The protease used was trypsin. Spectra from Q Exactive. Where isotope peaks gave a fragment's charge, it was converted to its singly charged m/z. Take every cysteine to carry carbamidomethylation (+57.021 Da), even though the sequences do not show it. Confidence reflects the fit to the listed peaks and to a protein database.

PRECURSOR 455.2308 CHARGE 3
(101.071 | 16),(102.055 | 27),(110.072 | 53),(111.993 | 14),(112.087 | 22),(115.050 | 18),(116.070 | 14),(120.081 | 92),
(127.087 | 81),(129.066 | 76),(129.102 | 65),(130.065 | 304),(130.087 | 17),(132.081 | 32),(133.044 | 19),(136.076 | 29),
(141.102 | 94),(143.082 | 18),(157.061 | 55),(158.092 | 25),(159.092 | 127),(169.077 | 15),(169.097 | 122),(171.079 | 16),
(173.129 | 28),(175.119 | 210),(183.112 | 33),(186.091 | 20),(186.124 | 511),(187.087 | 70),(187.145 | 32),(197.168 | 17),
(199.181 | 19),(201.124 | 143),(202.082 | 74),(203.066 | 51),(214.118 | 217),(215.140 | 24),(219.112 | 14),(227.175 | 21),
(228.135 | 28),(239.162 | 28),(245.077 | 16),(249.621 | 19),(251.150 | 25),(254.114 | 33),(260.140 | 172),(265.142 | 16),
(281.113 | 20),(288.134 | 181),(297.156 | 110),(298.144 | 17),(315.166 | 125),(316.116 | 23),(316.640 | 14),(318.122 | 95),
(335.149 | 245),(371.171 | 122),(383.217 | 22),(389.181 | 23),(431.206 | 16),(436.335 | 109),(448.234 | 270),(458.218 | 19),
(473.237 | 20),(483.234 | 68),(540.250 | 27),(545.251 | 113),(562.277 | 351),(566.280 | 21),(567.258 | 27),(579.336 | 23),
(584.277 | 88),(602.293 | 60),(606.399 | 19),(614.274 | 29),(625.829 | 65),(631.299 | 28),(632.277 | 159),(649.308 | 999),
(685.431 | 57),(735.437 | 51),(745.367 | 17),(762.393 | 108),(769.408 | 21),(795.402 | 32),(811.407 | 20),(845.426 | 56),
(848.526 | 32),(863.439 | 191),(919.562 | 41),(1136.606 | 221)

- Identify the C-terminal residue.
  Arginine, written R.

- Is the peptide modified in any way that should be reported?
  No, none to report.

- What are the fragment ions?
  175.12 (y1+ +R), 335.15 (y2+ +C), 448.23 (y3+ +L), 562.28 (y4+ +N), 649.31 (y5+ +S), 762.39 (y6+ +L), 863.44 (y7+ +T), 214.12 (b2+ +NV), 315.17 (b3+ +T), 602.29 (b5+ +WT), 158.09 (y1-NH3+), 318.12 (y2-NH3+), 431.21 (y3-NH3+), 545.25 (y4-NH3+), 631.30 (y5-H2O+), 632.28 (y5-NH3+), 745.37 (y6-NH3+), 845.43 (y7-H2O+), 297.16 (b3-H2O+), 483.23 (b4-H2O+), 584.28 (b5-H2O+), 186.12 (a2+), 173.13 (internal-VT-CO), 183.11 (internal-VT-H2O), 187.15 (internal-TL-CO), 201.12 (internal-VT), 202.08 (internal-SN), 215.14 (internal-TL), 228.14 (internal-NL), 260.14 (internal-TW-CO), 288.13 (internal-TW), 371.17 (internal-TWT-H2O), 389.18 (internal-TWT), 112.09 (R-NH3 immonium), 133.04 (C(cam) immonium), 159.09 (W immonium)

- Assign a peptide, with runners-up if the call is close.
  NVTWTLSNLCR
Probability: 0.99
Also possible: none close

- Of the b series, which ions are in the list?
  b2, b3 and b5.

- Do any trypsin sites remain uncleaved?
  Missed cleavages: none.

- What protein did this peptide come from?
  Importin subunit alpha (NEMVEDRAFT_v1g195115, A7T055), residues 218 to 228.

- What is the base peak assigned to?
  Assignment for m/z 649.308: y5+, i.e. the last 5 residues (SNLCR), charge 1+.